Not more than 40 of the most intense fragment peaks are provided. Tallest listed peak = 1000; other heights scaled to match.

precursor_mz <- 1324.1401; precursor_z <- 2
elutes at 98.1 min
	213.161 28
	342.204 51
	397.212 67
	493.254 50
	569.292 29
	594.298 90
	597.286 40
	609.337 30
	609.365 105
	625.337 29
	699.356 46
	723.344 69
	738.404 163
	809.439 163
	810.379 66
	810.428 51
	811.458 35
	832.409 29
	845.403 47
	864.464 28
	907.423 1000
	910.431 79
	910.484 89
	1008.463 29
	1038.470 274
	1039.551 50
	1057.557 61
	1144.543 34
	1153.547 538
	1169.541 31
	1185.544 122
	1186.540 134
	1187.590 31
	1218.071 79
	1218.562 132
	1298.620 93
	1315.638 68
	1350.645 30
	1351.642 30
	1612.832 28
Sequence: VLEPGLEATFEYLFMPSETFNGR
Conf.: 99%
Could also be: none close
Molecular formula: C122H179N27O37S
Calculated mass: 2646.2676 Da
Intensity explained: 86%
Backbone bonds with an ion: 15 of 22
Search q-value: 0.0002
Assigned peaks:
- 493.254: y4
- 594.298: y5
- 723.344: y6
- 810.379: y7
- 907.423: y8
- 1038.470: y9
- 1185.544: y10
- 1298.620: y11
- 1153.547: y20^2
- 1218.071: y21^2
- 213.161: b2
- 342.204: b3
- 609.365: b6
- 738.404: b7
- 809.439: b8
- 910.484: b9
- 1057.557: b10
- 1144.543: y20-H2O^2
- 1039.551: b10-H2O
- 1315.638: prec-NH3^2
- 397.212: int LEPG
- 569.292: int PGLEAT
- 1186.540: y10 M+1
- 1218.562: y21^2 M+1

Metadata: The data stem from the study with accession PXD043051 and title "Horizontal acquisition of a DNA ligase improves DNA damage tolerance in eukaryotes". The sample was obtained from Adineta vaga. The sample: material: whole animal soluble protein extract. Digest: trypsin. Which instrument? timsTOF Pro.